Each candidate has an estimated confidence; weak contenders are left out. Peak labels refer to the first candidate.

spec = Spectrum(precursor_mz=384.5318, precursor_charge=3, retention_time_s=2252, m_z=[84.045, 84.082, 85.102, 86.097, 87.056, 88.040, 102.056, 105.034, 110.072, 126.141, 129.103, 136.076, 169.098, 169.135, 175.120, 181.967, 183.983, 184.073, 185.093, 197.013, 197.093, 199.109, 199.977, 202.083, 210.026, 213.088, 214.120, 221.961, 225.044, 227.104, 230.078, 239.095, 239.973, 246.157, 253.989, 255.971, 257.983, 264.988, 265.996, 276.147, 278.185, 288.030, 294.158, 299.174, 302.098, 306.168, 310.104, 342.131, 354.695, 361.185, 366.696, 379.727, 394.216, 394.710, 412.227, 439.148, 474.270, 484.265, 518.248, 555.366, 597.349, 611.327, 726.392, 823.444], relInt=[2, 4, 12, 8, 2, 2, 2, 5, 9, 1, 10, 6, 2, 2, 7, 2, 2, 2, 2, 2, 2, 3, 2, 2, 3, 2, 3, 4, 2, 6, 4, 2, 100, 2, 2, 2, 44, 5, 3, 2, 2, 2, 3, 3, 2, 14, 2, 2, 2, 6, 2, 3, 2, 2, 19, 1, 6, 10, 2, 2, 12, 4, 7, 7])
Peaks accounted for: 412.227: y7++; 597.349: y5; 484.265: y4; 110.072: imm. H; 86.097: imm. L/I; 726.392: y6; 175.120: y1; 823.444: y7; 214.120: b2; 87.056: imm. N; 246.157: y2; 197.093: b2-NH3; 518.248: y9-NH3++; 342.131: int DPE; 354.695: y6-H2O++; 84.045: imm. E-H2O; 102.056: imm. E; 88.040: imm. D
Best candidate: VNDPELTHAR
Confidence in the match: 99%
Calculated mass: 1150.5731 Da
Precursor mass error: +0.4 ppm
Bond coverage: 7 of 9
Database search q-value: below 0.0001
Observed mass: 1150.574 Da
Stretches of unproven order: V1-N2, T7-H8

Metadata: Peptides were produced with trypsin as the protease. Mass spectrometer: Q Exactive.